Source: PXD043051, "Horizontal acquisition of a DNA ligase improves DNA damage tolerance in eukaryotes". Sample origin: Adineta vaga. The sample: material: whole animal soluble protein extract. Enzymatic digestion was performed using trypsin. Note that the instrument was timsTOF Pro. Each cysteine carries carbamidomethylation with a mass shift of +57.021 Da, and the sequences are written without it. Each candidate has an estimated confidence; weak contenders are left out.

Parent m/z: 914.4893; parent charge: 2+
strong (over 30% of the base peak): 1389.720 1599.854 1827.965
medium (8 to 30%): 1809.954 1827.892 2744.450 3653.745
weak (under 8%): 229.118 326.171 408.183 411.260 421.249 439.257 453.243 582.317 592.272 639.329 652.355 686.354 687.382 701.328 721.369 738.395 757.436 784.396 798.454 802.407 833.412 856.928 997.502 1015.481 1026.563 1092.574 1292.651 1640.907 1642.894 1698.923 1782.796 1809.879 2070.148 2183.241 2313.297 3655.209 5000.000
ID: EVPIPEHIDIFYLSR
Certainty: confident
Mods: none | Monoisotopic mass: 1826.9567 Da | Error: +4.0 ppm | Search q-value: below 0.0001
Explained peaks: 229.118 [b2], 326.171 [b3], 411.260 [a4], 421.249 [b4-H2O], 439.257 [b4], 582.317 [y9++], 592.272 [int(PEHID)], 686.354 [y11-H2O++], 687.382 [int(PIPEHI)], 784.396 [b7-H2O], 798.454 [y6], 802.407 [b7], 1026.563 [y8], 1292.651 [y10], 1389.720 [y11], 1599.854 [y13], 1698.923 [y14], 1827.965 [prec]